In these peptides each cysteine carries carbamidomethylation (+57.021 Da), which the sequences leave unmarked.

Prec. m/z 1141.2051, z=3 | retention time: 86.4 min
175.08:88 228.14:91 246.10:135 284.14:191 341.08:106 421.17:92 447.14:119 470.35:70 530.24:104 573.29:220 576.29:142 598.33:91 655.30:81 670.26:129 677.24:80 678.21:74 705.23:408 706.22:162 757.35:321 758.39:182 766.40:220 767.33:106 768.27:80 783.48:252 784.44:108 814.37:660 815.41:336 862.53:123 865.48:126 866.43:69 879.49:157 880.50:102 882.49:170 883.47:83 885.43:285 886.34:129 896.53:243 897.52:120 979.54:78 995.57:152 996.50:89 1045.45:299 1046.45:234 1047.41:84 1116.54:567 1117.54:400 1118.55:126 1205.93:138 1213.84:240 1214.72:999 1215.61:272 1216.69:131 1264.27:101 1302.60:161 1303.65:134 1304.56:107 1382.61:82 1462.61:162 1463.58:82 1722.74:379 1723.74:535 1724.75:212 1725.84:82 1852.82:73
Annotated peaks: {"175.08": "y1+", "246.10": "y2+", "573.29": "y5+", "757.35": "y7+", "814.37": "y8+", "885.43": "y9+", "1045.45": "y10+", "1116.54": "y11+", "1215.61": "y12+", "1302.60": "y13+", "1462.61": "y14+", "1722.74": "y16+", "1213.84": "y22++", "228.14": "b2+", "341.08": "b3+", "783.48": "b7+", "896.53": "b8+", "995.57": "b9+", "766.40": "b7-NH3+", "879.49": "b8-NH3+", "758.39": "y7+ isotope", "767.33": "b7-NH3+ isotope", "784.44": "b7+ isotope", "815.41": "y8+ isotope", "880.50": "b8-NH3+ isotope", "886.34": "y9+ isotope", "897.52": "b8+ isotope", "996.50": "b9+ isotope", "1046.45": "y10+ isotope", "1117.54": "y11+ isotope", "1216.69": "y12+ isotope", "1303.65": "y13+ isotope", "1463.58": "y14+ isotope"}
ID: LNLLEEALVPGEYEEPYCSVACAGPSPTEAR [confident, 99%]
Mods: only the fixed ones | Chemical formula: C148H229N37O52S2 | Explained intensity: 59% | Backbone bonds with an ion: 17 of 30 | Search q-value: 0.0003 | Protein: Carnosine synthase 1 (CARNS1, A5YM72) | Location: 770-800 | Protein's organism: Homo sapiens | Observed mass: 3420.593 Da

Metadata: The sample originates from Homo sapiens. Experimental condition: material: skeletal muscle biopsy; clinical group: healthy (no neuromuscular disorder); extract: whole tissue protein lysate, tryptic digest. Digested with trypsin. Instrument = Orbitrap Fusion Lumos; fragmentation = HCD. The fragment scans are low resolution (about ±0.5 m/z).